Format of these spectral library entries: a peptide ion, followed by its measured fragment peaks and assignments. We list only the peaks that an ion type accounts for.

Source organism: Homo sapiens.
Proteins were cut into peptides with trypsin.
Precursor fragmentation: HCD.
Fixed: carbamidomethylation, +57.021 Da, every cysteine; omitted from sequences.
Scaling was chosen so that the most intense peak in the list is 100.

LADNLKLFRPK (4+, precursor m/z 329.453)
120.081 3 Imm-F
129.102 71 y1-H2O
130.086 14 y1-NH3
147.112 35 y1
157.133 5 a2
244.165 8 y2
343.162 4 internal DNL
386.251 4 y6-NH3²⁺
394.759 21 y6²⁺
400.264 16 y3
417.258 5 internal LFR
451.302 19 y7²⁺
499.812 7 y8-NH3²⁺
508.324 28 y8²⁺
545.359 5 internal KLFR
547.334 57 y4
557.327 19 y9-NH3²⁺
565.836 51 y9²⁺
660.419 100 y5
788.512 38 y6
Confidence: secure

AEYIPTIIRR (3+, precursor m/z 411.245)
112.087 3 Imm-R-NH3
136.076 77 Imm-Y
157.109 3 y1-H2O
158.093 2 y1-NH3
171.114 8 internal PT-CO
173.093 100 a2
175.120 78 y1
181.098 9 internal PT-H2O
187.145 2 internal TI-CO
197.129 2 internal TI-H2O
199.109 12 internal PT
201.088 52 b2
215.139 2 internal TI
249.161 93 internal YI-CO
270.192 2 internal IR
277.156 9 internal YI
279.200 2 y4²⁺
294.183 13 internal IPT-H2O
312.193 3 internal IPT
329.723 2 y5²⁺
331.223 3 y2
364.152 3 b3
369.738 3 y6-NH3²⁺
378.250 71 y6²⁺
427.280 4 y3-NH3
434.793 4 y7²⁺
444.309 11 y3
484.327 3 internal TIIR
516.324 18 y8²⁺
540.366 13 y4-NH3
557.391 11 y4
581.383 35 internal PTIIR
641.414 13 y5-NH3
658.440 5 y5
737.478 11 y6-H2O
738.469 26 y6-NH3
755.494 37 y6
Confidence: secure

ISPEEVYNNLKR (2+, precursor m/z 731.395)
173.130 6 a2
175.120 16 y1
199.109 8 internal PE-CO
201.125 5 b2
227.104 18 internal PE
229.120 4 internal EV
356.148 20 internal PEE
518.293 4 y8²⁺
622.823 5 y10-NH3²⁺
631.336 100 y10²⁺
644.390 16 y5
674.855 28 y11²⁺
807.449 37 y6
906.520 24 y7
1035.562 18 y8
1164.605 6 y9
1261.665 8 y10
Confidence: secure